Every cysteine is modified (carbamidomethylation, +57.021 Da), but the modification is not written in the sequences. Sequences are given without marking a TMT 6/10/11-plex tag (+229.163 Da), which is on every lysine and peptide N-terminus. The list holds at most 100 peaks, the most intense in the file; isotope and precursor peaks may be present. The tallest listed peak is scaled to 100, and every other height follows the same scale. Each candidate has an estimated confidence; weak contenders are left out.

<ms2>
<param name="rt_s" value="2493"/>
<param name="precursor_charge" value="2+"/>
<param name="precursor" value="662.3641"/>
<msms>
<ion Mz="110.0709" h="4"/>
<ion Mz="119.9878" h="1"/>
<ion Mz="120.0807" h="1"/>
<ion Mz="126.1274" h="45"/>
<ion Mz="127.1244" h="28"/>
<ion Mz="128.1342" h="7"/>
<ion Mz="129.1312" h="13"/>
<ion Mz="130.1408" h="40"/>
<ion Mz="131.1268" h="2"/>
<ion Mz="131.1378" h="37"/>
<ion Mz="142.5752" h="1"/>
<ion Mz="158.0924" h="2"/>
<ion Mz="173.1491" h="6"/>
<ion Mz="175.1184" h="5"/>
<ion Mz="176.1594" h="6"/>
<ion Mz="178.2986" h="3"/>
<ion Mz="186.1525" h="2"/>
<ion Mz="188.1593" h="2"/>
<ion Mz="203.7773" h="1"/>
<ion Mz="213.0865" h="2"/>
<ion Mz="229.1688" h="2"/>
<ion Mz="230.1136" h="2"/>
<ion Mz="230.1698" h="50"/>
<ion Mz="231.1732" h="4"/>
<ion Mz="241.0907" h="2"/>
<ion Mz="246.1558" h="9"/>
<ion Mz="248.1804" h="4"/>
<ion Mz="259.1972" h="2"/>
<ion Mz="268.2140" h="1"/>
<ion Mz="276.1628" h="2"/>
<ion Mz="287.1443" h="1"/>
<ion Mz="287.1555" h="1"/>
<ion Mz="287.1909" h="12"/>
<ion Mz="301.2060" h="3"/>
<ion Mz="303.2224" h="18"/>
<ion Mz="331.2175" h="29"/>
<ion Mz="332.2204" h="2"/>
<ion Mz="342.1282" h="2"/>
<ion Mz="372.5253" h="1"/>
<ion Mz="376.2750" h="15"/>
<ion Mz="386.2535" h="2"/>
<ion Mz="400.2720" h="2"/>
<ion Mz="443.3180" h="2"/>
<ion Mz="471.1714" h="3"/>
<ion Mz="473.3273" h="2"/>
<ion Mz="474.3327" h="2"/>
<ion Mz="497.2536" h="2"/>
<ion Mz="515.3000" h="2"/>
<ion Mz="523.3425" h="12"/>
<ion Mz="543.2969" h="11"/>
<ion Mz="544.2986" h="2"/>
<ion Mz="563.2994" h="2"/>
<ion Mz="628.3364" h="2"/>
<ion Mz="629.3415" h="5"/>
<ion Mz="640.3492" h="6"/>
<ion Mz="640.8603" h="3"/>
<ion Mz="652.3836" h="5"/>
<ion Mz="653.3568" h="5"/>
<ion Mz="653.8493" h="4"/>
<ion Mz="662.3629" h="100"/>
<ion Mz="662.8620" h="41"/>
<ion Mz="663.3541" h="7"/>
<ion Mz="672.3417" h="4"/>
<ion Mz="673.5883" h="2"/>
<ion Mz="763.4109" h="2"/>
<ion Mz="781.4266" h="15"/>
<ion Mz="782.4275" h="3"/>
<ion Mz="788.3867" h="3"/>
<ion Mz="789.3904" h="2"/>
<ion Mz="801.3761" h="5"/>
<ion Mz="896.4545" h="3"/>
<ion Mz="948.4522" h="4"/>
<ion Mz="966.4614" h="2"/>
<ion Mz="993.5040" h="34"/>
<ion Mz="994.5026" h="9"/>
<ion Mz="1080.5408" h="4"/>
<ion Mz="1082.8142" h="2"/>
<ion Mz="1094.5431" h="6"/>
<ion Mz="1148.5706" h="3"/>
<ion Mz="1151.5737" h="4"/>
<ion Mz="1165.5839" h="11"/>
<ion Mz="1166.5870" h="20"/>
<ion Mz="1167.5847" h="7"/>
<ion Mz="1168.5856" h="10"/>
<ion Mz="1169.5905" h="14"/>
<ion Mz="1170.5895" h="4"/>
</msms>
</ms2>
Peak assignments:
376.2750,y1 +K
523.3425,y2 +F
652.3836,y3 +E
781.4266,y4 +E
896.4545,y5 +D
993.5040,y6 +P
497.2536,y6++
331.2175,b1 +T
543.2969,b3 +PD
672.3417,b4 +E
801.3761,b5 +E
948.4522,b6 +F
763.4109,y4-H2O
303.2224,a1
400.2720,a2
515.3000,a3
653.3568,prec-H2O++
653.8493,prec-NH3++
662.3629,prec++
213.0865,internal PD
342.1282,internal PDE
471.1714,internal PDEE
120.0807,immonium F
230.1698,tag ion
126.1274,reporter ion
127.1244,reporter ion
128.1342,reporter ion
129.1312,reporter ion
130.1408,reporter ion
131.1378,reporter ion
231.1732,tag ion 13C
332.2204,b1 13C
544.2986,b3 13C
662.8620,prec++ 13C
782.4275,y4 13C
994.5026,y6 13C
Sequence: TPDEEFK
Probability: 0.99
Next best: n/a
PTMs: only the fixed ones; Formula: C54[13C]8H96N10[15N]2O19; Theoretical neutral mass: 1322.7124 Da; Protein: Collagen alpha-1(XII) chain (Col12a1, Q60847); Position in protein: 1602-1608; Protein's organism: Mus musculus; Residues the ladder does not order: none

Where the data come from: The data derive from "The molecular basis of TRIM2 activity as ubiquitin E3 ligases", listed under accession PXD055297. Species listed for the study: Homo sapiens and Mus musculus. Recorded for this sample: method: TMT isobaric labelling, high pH reversed-phase fractionation, nanoLC-MS/MS DDA; fraction: fraction 7. Digestion of the proteins employed trypsin. The experiment used HCD for fragmentation.